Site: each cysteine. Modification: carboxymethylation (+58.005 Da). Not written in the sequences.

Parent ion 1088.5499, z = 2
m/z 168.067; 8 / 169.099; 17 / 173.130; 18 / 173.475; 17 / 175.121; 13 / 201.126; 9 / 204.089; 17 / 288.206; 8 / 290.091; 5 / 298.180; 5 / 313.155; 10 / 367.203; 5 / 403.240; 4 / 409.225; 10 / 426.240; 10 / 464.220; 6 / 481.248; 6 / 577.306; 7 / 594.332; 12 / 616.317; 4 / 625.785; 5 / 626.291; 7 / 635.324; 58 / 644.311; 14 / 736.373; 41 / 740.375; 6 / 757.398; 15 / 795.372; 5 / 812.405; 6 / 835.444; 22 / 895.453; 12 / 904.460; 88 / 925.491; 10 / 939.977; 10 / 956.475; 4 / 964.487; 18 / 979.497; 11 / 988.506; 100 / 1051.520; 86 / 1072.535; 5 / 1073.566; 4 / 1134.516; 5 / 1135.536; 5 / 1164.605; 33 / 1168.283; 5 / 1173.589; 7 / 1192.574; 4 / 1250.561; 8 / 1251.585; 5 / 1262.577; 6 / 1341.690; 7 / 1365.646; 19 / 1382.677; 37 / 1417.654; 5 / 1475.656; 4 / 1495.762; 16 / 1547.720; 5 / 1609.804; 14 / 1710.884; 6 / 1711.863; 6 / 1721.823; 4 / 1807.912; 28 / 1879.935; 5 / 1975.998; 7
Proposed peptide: TVPAPTNLW(+31.99)ISEVTPESFR
Estimated confidence: 90%
Mods: dioxidation on W9
Chemical formula: C98H150N24O32
Mass error: +0.2 ppm
Matched intensity: 78%
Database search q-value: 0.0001
Observed mass: 2175.085 Da
Order not fixed by the main ion series: T1-V2, P5-T6, P15-E16, S17-F18
Fragment matches:
m/z 168.067; 8 n/a / 169.099; 17 int(PA) / 173.130; 18 a2 / 173.475; 17 n/a / 175.121; 13 y1 / 201.126; 9 b2 / 204.089; 17 n/a / 288.206; 8 n/a / 290.091; 5 n/a / 298.180; 5 b3 / 313.155; 10 int(PTN) / 367.203; 5 int(PAPT) / 403.240; 4 n/a / 409.225; 10 y3 / 426.240; 10 int(PTNL) / 464.220; 6 n/a / 481.248; 6 int(PAPTN) / 577.306; 7 n/a / 594.332; 12 int(PAPTNL) / 616.317; 4 n/a / 625.785; 5 n/a / 626.291; 7 n/a / 635.324; 58 y5 / 644.311; 14 int(PTNLW(+31.99)) / 736.373; 41 y6 / 740.375; 6 n/a / 757.398; 15 int(PTNLW(+31.99)I) / 795.372; 5 n/a / 812.405; 6 n/a / 835.444; 22 y7 / 895.453; 12 y15-H2O++ / 904.460; 88 y15++ / 925.491; 10 n/a / 939.977; 10 y16++ / 956.475; 4 n/a / 964.487; 18 y8 / 979.497; 11 y17-H2O++ / 988.506; 100 y17++ / 1051.520; 86 y9 / 1072.535; 5 n/a / 1073.566; 4 n/a / 1134.516; 5 n/a / 1135.536; 5 n/a / 1164.605; 33 y10 / 1168.283; 5 n/a / 1173.589; 7 n/a / 1192.574; 4 n/a / 1250.561; 8 n/a / 1251.585; 5 n/a / 1262.577; 6 n/a / 1341.690; 7 b12 / 1365.646; 19 y11-NH3 / 1382.677; 37 y11 / 1417.654; 5 n/a / 1475.656; 4 n/a / 1495.762; 16 y12 / 1547.720; 5 n/a / 1609.804; 14 y13 / 1710.884; 6 n/a / 1711.863; 6 n/a / 1721.823; 4 n/a / 1807.912; 28 y15 / 1879.935; 5 n/a / 1975.998; 7 y17

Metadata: Origin (species): Sus scrofa. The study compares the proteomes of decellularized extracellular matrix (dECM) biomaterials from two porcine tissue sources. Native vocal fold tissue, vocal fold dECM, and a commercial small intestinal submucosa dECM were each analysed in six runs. The sample was digested using trypsin. Spectra were acquired on Orbitrap Fusion.